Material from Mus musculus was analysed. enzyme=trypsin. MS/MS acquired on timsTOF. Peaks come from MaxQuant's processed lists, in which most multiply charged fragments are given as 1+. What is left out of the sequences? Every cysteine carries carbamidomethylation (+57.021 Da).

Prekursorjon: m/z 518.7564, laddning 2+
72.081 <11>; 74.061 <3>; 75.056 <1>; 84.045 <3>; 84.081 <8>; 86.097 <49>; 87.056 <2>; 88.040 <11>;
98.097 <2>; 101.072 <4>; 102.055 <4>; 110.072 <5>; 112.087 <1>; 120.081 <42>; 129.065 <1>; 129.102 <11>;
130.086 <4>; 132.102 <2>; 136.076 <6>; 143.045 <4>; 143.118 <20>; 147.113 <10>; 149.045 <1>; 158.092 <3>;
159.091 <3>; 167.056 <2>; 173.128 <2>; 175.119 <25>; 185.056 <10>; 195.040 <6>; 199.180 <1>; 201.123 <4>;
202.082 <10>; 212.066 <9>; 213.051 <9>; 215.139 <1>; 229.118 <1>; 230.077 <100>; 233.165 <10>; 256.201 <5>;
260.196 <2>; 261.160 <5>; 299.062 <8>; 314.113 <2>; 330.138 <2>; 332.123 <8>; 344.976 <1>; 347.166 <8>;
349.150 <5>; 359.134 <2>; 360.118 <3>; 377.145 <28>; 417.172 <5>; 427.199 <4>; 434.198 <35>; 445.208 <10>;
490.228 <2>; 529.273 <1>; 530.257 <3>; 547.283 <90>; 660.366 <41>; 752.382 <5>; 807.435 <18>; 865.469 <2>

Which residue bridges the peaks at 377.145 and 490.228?
Between the peaks lies a gap of 113.083, matching leucine or isoleucine (L/I), for which the residue mass is 113.084.

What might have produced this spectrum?
  DNFIISGDR (99%)

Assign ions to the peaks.
immonium L/I (86.097); immonium N (87.056); a1 (88.040); immonium R-NH3 (112.087); immonium F (120.081); y1-NH3 (158.092); IS-CO internal (173.128); y1 (175.119); IS internal (201.123); a2 (202.082); b2-H2O (212.066); b2-NH3 (213.051); b2 (230.077); FI-CO internal (233.165); FI internal (261.160); y3-NH3 (330.138); y3 (347.166); a3 (349.150); b3-H2O (359.134); b3-NH3 (360.118); b3 (377.145); y4-NH3 (417.172); y4 (434.198); b4 (490.228); y5-H2O (529.273); y5-NH3 (530.257); y5 (547.283); y6 (660.366); y7 (807.435)